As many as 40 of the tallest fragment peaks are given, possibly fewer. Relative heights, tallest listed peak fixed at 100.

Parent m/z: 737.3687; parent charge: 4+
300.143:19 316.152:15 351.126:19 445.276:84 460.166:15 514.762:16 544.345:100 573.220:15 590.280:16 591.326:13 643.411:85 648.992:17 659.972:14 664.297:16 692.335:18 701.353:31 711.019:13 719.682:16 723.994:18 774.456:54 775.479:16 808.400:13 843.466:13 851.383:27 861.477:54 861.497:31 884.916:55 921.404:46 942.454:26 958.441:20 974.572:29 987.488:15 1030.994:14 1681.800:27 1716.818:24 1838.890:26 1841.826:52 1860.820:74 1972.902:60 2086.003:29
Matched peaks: y4 445.276, y5 +V 544.345, y6 +V 643.411, y7 +M 774.456, y8 +S 861.477, y9 +L 974.572, b18 1972.902, b19 +L 2086.003, y8-H2O 843.466, b13-NH3(2+) 692.335, b16-H2O 1681.800, b17-H2O 1841.826, b17-H2O(2+) 921.404
Proposed peptide: IAHSITAQDHQPTPDSC(cam)ILSMVVGQLK
Estimated confidence: 60%
Alternatives: another sequence or form - 40%
Measured neutral mass: 2945.446 Da

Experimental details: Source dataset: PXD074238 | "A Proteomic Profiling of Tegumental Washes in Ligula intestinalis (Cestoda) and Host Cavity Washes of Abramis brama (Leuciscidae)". Experimental condition: extract: PBS wash with protease inhibitors. Peptides were generated by digestion with trypsin. Instrument: timsTOF Pro.